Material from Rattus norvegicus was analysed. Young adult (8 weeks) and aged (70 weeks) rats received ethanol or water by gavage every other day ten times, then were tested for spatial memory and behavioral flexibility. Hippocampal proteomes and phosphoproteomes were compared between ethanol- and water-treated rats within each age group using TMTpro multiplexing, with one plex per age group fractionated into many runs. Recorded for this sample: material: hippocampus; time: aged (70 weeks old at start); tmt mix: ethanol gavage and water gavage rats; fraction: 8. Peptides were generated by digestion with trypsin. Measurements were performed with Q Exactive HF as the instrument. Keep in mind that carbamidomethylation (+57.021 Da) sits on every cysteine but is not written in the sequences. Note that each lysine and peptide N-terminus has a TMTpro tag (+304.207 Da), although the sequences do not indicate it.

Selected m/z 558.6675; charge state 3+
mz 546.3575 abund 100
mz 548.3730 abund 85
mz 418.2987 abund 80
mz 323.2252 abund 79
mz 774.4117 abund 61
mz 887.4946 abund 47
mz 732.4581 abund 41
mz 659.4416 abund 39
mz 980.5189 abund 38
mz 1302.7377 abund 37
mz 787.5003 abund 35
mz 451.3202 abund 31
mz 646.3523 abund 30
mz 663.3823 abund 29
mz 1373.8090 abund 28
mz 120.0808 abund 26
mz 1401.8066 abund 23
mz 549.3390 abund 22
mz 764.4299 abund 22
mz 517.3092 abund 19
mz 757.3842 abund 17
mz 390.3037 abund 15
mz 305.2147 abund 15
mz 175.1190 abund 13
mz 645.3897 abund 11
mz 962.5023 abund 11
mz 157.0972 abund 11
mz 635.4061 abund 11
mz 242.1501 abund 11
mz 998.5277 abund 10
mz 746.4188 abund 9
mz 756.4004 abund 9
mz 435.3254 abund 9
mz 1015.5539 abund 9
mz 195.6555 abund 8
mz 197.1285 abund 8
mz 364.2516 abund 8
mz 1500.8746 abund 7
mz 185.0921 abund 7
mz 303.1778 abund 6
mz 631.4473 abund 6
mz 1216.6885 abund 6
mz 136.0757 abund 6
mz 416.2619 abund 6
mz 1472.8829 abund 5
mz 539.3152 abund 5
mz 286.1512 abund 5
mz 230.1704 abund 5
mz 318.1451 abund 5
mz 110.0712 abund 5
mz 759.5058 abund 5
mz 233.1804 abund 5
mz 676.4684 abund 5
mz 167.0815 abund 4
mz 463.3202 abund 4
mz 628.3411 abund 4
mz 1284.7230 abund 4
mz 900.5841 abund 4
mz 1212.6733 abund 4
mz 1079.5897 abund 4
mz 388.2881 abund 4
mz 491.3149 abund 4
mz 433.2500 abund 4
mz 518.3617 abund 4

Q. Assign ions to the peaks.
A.
  546.3575 b2
  418.2987 b1
  774.4117 y6
  887.4946 y7
  659.4416 b3
  787.5003 b4
  646.3523 y5
  517.3092 y4
  757.3842 y6-NH3
  390.3037 a1
  305.2147 intact tag
  175.1190 y1
  242.1501 internal-QL
  998.5277 y8-NH3
  756.4004 y6-H2O
  1015.5539 y8
  303.1778 y2
  631.4473 a3
  416.2619 y3
  286.1512 y2-NH3
  759.5058 a4
  628.3411 y5-H2O
  900.5841 b5
  518.3617 a2

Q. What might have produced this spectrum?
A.
1. IQLQIQETLQR	0.99

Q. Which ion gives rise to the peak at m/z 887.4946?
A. The peak at m/z 887.4946 is y7: the last 7 residues (IQETLQR), charge 1+.

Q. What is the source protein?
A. Nuclear pore complex protein Nup155 (Nup155, P37199), residues 1152 to 1162.

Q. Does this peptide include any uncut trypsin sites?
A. Missed cleavages: none.

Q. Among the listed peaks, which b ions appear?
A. b1, b2, b3, b4 and b5.